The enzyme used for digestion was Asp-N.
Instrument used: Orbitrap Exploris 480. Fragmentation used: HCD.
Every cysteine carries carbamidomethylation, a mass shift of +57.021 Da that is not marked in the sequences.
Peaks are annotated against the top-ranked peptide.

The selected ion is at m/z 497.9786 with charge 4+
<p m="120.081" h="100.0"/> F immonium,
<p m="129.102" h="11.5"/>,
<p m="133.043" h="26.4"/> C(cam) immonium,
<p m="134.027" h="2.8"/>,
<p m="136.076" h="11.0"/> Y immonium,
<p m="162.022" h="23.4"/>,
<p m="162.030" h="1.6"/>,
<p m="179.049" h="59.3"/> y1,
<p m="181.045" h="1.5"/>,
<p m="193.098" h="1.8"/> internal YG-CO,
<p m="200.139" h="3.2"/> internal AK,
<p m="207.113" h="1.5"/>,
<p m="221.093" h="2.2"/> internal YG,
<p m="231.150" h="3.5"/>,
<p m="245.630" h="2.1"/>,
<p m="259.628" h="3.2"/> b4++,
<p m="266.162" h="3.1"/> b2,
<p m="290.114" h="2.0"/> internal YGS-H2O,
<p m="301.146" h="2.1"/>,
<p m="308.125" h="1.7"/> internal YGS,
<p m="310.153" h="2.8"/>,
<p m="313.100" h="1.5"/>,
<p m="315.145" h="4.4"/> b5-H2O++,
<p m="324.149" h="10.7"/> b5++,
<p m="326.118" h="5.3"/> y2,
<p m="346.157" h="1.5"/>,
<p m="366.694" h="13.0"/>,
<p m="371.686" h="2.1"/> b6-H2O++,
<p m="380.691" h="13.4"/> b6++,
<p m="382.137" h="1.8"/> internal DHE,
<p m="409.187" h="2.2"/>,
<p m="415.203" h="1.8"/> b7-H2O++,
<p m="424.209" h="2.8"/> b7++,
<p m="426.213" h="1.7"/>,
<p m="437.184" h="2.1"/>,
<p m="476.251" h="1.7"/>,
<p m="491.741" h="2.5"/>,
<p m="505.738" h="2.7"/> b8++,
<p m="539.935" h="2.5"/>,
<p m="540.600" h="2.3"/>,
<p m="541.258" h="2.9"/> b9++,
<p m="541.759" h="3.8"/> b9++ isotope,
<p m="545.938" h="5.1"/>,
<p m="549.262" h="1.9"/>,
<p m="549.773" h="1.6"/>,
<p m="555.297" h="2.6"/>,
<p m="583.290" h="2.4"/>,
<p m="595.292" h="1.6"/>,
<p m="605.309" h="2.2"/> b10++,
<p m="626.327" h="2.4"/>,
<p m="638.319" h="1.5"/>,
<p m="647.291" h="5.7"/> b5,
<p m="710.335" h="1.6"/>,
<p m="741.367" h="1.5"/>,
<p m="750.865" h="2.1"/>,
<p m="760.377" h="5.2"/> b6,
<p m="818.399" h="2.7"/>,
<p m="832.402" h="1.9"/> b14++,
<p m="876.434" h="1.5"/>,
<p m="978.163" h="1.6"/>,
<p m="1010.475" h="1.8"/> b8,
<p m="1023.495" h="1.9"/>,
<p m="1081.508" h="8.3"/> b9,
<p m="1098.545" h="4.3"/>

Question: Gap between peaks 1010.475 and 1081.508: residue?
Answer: With a residue mass of 71.037, alanine (A) matches the gap of 71.033.

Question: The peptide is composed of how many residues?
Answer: Residue count: 16.

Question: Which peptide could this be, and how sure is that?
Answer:
#1 HKDHEISYAKYGSFFC (confidence 99%)

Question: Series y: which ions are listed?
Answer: y1 and y2.

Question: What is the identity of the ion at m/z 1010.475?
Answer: m/z 1010.475 is due to b8, that is, the first 8 residues (HKDHEISY), charge 1+.